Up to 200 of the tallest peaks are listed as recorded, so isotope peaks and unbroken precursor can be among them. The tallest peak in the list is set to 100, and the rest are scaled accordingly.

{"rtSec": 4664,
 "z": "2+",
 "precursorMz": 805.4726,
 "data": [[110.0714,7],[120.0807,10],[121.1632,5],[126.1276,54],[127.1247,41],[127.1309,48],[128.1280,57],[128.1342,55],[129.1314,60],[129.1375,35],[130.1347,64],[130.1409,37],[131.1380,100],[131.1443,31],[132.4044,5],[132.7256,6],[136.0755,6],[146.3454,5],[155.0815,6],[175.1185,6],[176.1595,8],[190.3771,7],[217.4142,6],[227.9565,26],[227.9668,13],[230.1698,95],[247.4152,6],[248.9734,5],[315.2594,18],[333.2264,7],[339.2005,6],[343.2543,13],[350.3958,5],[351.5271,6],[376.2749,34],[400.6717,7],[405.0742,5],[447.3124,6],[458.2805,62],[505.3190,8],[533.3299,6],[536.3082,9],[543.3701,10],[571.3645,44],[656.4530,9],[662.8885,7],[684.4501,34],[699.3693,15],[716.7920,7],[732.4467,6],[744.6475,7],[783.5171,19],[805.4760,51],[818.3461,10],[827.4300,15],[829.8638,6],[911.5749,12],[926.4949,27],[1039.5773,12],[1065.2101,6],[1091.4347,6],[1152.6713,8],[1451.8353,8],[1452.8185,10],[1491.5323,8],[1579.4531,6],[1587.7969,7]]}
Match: (+229.16)-IDLIVQYC(+57.02)K(+229.16)
Match probability: 99%
Precursor error: -0.5 ppm
Intensity explained: 80%
Cleavages seen: 8 of 8
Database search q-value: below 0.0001
Observed mass: 1608.931 Da
Ion assignments: 131.1380 reporter, 230.1698 intact tag, 130.1347 reporter, 458.2805 b2, 129.1314 reporter, 128.1280 reporter, 128.1342 reporter, 126.1276 reporter, 805.4760 precursor 2+, 127.1309 reporter, 571.3645 b3, 127.1247 reporter, 130.1409 reporter, 129.1375 reporter, 684.4501 b4, 376.2749 y1, 131.1443 reporter, 926.4949 y5, 783.5171 b5, 315.2594 a1, 827.4300 y4, 699.3693 y3, 343.2543 b1, 911.5749 b6, 1039.5773 y6, 543.3701 a3, 656.4530 a4, 536.3082 y2, 1152.6713 y7, 136.0755 Y immonium

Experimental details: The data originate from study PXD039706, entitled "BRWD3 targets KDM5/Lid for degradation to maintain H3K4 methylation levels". Source organism: Drosophila melanogaster. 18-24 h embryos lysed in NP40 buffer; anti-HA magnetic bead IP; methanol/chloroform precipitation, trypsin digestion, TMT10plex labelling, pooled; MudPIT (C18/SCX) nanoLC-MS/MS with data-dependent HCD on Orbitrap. The peptides come from proteins digested with trypsin. Instrument and fragmentation method: Orbitrap Fusion, HCD.